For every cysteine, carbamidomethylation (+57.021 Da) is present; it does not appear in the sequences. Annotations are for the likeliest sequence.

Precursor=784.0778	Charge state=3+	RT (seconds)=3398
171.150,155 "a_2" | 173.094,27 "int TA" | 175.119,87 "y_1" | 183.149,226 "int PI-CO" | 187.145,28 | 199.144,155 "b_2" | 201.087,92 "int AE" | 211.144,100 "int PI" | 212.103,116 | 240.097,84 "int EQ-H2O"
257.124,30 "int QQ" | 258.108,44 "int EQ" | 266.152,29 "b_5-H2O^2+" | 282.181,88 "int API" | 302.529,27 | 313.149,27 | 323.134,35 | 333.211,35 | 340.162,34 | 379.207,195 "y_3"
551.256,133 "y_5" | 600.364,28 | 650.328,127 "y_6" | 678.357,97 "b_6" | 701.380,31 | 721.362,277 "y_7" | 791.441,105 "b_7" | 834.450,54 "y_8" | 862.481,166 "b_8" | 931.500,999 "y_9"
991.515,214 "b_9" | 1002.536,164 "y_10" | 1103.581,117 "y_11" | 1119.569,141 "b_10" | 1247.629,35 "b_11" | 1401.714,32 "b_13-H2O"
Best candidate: VVVNHELAEQQTAPIAVGDFGR
Posterior probability: 0.99
Mass error: +1.6 ppm
Backbone bonds with an ion: 15 of 21
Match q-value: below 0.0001
Precursor neutral mass: 2349.212 Da
Stretches of unproven order: V3-E6, G18-D19, F20-G21

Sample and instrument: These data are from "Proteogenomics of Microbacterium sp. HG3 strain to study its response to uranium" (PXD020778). organism=Microbacterium sp. Proteins were digested with trypsin. Mass spectrometer: Q Exactive HF.